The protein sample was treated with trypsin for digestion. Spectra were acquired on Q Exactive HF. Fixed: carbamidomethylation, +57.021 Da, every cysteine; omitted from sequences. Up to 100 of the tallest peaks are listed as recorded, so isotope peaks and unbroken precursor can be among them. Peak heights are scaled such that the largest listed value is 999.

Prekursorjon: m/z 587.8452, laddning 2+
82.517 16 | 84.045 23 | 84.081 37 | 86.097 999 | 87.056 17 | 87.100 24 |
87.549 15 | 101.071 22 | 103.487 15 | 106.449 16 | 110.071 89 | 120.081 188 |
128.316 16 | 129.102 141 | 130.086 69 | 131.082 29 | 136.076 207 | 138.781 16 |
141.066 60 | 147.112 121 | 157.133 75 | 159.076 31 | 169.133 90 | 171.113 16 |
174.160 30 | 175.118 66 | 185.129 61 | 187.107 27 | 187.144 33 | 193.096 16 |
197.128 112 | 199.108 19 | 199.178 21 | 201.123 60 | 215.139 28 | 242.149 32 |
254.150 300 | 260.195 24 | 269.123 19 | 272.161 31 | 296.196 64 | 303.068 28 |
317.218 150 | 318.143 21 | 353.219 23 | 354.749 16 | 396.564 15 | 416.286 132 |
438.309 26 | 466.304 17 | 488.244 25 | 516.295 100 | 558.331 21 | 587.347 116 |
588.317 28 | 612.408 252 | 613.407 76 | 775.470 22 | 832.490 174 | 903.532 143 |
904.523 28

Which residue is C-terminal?
Lysine, written K.

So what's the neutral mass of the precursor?
Applying (m/z − 1.00728) × 2 yields 1173.676 Da.

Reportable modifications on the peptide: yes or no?
No reportable modification.

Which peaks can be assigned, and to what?
  84.081 immonium K-NH3
  86.097 immonium L/I
  87.100 immonium L/I iso1
  129.102 y1-H2O
  130.086 y1-NH3
  131.082 a2
  136.076 immonium Y
  141.066 b2-H2O
  147.112 y1
  157.133 int(LA-CO)
  159.076 b2
  169.133 int(PV-CO)
  171.113 int(GL)
  185.129 int(LA)
  187.144 int(TL-CO)
  197.128 int(PV)
  215.139 int(TL)
  242.149 int(LAG)
  254.150 b3-H2O
  260.195 y2
  272.161 b3
  296.196 int(PVV)
  317.218 y3
  318.143 int(GYP)
  353.219 int(PVVG)
  416.286 y4
  466.304 int(PVVGL)
  612.408 y6
  613.407 y6 iso1
  775.470 y7
  832.490 y8
  903.532 y9

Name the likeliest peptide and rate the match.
{"GTLAGYPVVGLK": "almost certain, 99%"}

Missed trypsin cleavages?
No missed sites.